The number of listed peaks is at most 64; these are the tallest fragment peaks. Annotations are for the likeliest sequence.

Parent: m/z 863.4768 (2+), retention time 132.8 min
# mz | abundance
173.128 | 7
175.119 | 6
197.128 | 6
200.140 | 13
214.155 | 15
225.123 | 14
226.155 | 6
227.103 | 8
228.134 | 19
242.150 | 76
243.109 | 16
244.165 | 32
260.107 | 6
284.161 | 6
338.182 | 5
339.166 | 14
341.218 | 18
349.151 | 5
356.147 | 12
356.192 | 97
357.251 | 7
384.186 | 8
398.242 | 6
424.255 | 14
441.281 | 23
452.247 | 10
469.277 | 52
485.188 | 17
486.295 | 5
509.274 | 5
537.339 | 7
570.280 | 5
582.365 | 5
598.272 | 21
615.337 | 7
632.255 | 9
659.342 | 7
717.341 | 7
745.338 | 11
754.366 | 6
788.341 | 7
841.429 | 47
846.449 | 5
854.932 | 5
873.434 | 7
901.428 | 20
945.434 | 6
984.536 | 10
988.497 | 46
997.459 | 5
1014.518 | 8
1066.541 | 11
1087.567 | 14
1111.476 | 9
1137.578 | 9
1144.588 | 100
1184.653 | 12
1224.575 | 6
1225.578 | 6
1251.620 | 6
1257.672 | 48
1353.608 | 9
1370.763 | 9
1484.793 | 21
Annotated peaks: y(2)+ +PK 244.17, y(3)+ +L 357.25, y(4)+ +E 486.30, y(5)+ +E 615.34, y(7)+ +PE 841.43, y(8)+ +F 988.50, y(9)+ +V 1087.57, y(10)+ +G 1144.59, y(11)+ +I 1257.67, y(12)+ +L 1370.76, y(13)+ +N 1484.79, b(2)+ +IQ 242.15, b(3)+ +N 356.19, b(4)+ +L 469.28, b(5)+ +I 582.37, y(2)-H2O+ 226.16, b(2)-NH3+ 225.12, b(3)-H2O+ 338.18, b(3)-NH3+ 339.17, b(4)-NH3+ 452.25, a(2)+ 214.16, a(4)+ 441.28, internal NL-CO 200.14, internal PE 227.10, internal NL 228.13, internal QN 243.11, internal NLI 341.22, internal PEE 356.15, internal NLIG 398.24, internal PEEE 485.19, internal PEEEL 598.27
Call: IQNLIGVFPEEELPK
Conf.: confident
PTMs: none
Bond coverage: 11 of 14
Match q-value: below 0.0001
From protein: RNA polymerase sigma factor SigA (rpoD, O67464)
Residues: 309-323
Precursor neutral mass: 1724.939 Da
Order taken from the database: I1-Q2, P9-E10, P14-K15

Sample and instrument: The sample comes from Aquifex aeolicus. Recorded for this sample: strain: VF5; material: cells; medium: SME mineral medium with thiosulfate under H2/CO2; time: late exponential phase; extract: total protein extract (5% SDS), S-Trap digestion. Enzymatic digestion was performed using trypsin. The instrument was Q Exactive, and the fragmentation method was HCD.